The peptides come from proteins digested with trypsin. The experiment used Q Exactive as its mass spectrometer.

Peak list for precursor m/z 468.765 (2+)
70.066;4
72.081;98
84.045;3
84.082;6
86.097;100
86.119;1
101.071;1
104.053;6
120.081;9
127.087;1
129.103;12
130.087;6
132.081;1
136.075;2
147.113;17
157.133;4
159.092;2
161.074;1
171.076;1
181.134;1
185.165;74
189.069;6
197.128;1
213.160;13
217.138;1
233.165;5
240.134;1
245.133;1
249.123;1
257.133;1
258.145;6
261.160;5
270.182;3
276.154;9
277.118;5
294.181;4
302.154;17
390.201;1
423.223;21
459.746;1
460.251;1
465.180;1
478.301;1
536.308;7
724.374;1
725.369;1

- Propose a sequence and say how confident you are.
  VLGMIFEK
Estimated confidence: firm

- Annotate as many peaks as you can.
  72.081: imm. V
84.045: imm. E-H2O
84.082: imm. K-NH3
86.097: imm. L/I
104.053: imm. M
120.081: imm. F
129.103: y1-H2O
130.087: y1-NH3
147.113: y1
161.074: int(GM-CO)
185.165: a2
189.069: int(GM)
213.160: b2
217.138: int(MI-CO)
233.165: int(IF-CO)
245.133: int(MI)
249.123: int(FE-CO)
258.145: y2-H2O
261.160: int(IF)
270.182: b3
276.154: y2
277.118: int(FE)
302.154: int(LGM)
390.201: int(IFE)
423.223: y3
460.251: precursor-NH3++
536.308: y4
724.374: y6